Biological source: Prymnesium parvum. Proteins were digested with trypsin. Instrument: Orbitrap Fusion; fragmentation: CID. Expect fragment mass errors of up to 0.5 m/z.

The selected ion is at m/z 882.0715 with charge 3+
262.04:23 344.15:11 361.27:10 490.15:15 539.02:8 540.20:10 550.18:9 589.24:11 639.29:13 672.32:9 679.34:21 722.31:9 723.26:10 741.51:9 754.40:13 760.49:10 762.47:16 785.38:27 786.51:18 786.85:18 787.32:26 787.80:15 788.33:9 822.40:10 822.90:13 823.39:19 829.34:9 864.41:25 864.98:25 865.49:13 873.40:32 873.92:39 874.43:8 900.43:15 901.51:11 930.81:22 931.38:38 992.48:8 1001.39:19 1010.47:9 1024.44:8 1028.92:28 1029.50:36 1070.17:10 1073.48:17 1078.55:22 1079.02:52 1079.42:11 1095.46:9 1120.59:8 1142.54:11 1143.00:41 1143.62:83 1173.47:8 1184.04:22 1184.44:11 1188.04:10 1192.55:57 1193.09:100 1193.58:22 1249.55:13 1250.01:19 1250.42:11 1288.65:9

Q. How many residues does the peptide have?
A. Number of residues: 24.

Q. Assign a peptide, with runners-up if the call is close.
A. EM[+15.9949]PVHISNVAFDSEATDPVVEVNE [very high]

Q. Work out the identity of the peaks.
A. y(2) +NE = 262.04, y(3) +V = 361.27, y(4) +E = 490.15, y(5) +V = 589.24, y(7) +PV = 785.38, y(8) +D = 900.43, y(9) +T = 1001.39, y(12) +SEA = 1288.65, b(6) = 723.26, b(13)++ = 722.31, b(14)++ +E = 787.32, b(15)++ +A = 822.40, b(17)++ +TD = 930.81, b(19)++ +PV = 1028.92, b(21)++ +VE = 1143.00, b(22)++ +V = 1192.55, y(3)-NH3 = 344.15, y(22)++ or y(11)-NH3 = 1184.44, y(8) isotope = 901.51

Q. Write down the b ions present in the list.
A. b6, b13, b14, b15, b17, b19, b21 and b22.